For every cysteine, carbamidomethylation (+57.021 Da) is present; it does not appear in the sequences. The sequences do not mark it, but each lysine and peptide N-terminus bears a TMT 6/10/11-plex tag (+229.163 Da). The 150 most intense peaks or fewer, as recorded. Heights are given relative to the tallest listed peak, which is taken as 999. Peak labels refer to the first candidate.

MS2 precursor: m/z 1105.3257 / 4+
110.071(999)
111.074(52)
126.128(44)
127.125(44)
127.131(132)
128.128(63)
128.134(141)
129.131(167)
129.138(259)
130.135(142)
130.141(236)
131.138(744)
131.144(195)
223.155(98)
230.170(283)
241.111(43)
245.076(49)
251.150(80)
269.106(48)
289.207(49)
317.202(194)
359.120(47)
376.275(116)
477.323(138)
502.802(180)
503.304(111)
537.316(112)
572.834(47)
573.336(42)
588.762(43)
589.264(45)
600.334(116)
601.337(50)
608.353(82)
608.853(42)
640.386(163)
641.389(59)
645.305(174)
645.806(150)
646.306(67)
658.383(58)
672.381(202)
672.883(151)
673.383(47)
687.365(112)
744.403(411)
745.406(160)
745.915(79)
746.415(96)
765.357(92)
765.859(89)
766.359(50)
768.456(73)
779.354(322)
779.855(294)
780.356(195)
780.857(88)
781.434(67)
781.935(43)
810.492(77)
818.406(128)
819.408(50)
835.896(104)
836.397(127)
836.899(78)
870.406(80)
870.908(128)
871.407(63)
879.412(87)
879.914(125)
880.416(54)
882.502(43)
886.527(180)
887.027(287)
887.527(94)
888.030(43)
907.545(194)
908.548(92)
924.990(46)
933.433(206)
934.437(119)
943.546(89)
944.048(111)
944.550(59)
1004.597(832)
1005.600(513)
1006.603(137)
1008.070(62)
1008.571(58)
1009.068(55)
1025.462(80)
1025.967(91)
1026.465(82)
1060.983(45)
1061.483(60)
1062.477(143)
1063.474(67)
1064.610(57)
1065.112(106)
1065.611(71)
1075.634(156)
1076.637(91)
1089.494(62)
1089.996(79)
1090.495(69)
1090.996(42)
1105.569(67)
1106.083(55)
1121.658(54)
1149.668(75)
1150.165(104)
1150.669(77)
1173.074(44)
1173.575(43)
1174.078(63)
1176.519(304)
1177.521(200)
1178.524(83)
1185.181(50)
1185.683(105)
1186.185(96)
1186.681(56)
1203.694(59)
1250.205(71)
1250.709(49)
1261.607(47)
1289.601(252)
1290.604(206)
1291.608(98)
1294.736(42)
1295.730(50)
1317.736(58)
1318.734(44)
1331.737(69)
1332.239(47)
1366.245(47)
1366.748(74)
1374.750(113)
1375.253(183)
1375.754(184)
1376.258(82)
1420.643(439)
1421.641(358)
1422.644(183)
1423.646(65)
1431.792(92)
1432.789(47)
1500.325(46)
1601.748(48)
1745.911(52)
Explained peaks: imm H 110.071; imm H iso1 111.074; tag reporter 126.128; tag reporter 127.125; tag reporter 127.131; tag reporter 128.128; tag reporter 128.134; tag reporter 129.131; tag reporter 129.138; tag reporter 130.135; tag reporter 130.141; tag reporter 131.138; tag reporter 131.144; internal HI-CO 223.155; cleaved tag 230.170; internal MH-CO 241.111; internal DE 245.076; internal HI 251.150; internal MH 269.106; a1 289.207; b1 317.202; internal DEN 359.120; y1 376.275; y2 477.323; y7^2 502.802; y7^2 iso1 503.304; b3 600.334; b3 iso1 601.337; y3 640.386; y3 iso1 641.389; y14^3 672.381; b4 687.365; internal PKNQA 768.456; b11^2 779.354; b11^2 iso1 779.855; b11^2 iso2 780.356; b11^2 iso3 780.857; y5 810.492; b5 818.406; b5 iso1 819.408; b12^2 835.896; b12^2 iso1 836.397; b12^2 iso2 836.899; b13-H2O^2 870.406; b13-H2O^2 iso1 870.908; b13-H2O^2 iso2 871.407; b13^2 879.412; b13^2 iso1 879.914; b13^2 iso2 880.416; y12^2 886.527; y12^2 iso1 887.027; y12^2 iso2 887.527; y12^2 iso3 888.030; y6 907.545; y6 iso1 908.548; b6 933.433; b6 iso1 934.437; y13^2 943.546; y13^2 iso1 944.048; y13^2 iso2 944.550; y7 1004.597; y7 iso1 1005.600; y7 iso2 1006.603; y14^2 1008.070; y14^2 iso1 1008.571; y14^2 iso2 1009.068; b15^2 1025.462; b15^2 iso1 1025.967; b15^2 iso2 1026.465; b16^2 1060.983; b16^2 iso1 1061.483; b7 1062.477; b7 iso1 1063.474; y15^2 1064.610; y15^2 iso1 1065.112; y15^2 iso2 1065.611; y8 1075.634; y8 iso1 1076.637; b17^2 1089.494; b17^2 iso1 1089.996; b17^2 iso2 1090.495; b17^2 iso3 1090.996; y17^2 1149.668; y17^2 iso1 1150.165; y17^2 iso2 1150.669; b8 1176.519; b8 iso1 1177.521; b8 iso2 1178.524; y18^2 1185.181; y9-H2O 1185.683; y9-H2O iso1 1186.681; y9 1203.694; a9 1261.607; b9 1289.601; b9 iso1 1290.604; b9 iso2 1291.608; y10 1317.736; y10 iso1 1318.734; y21-NH3^2 1366.245; y21-NH3^2 iso1 1366.748; y21^2 1374.750; y21^2 iso1 1375.253; y21^2 iso2 1375.754; y21^2 iso3 1376.258; b10 1420.643; b10 iso1 1421.641; b10 iso2 1422.644; b10 iso3 1423.646
Interpretation: SPWSMDENLMHISYEAGILENPKNQAPPGLYTK 0.99
Calculated mass: 4417.2695 Da | Precursor mass error: +0.9 ppm | Share of listed intensity explained: 82% | Bond coverage: 28 of 32 | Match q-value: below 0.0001 | Species: Mus musculus | Measured neutral mass: 4417.274 Da | Stretches of unproven order: P2-W3, Y14-E15, P22-K23, G29-L30

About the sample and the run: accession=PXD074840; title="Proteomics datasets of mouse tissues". This one is from Mus musculus. Tissue-resolved proteome and N-glycoproteome atlas of adult male and female C57BL/6N mice across many tissues. Each tissue was analysed as a TMT 11-plex set of five males and five females plus a pooled reference. The sample: strain: C57BL/6N; sex: male and female mixed in TMT set. Proteolytic enzyme: trypsin. Spectra from Orbitrap Exploris 240, fragmentation method HCD.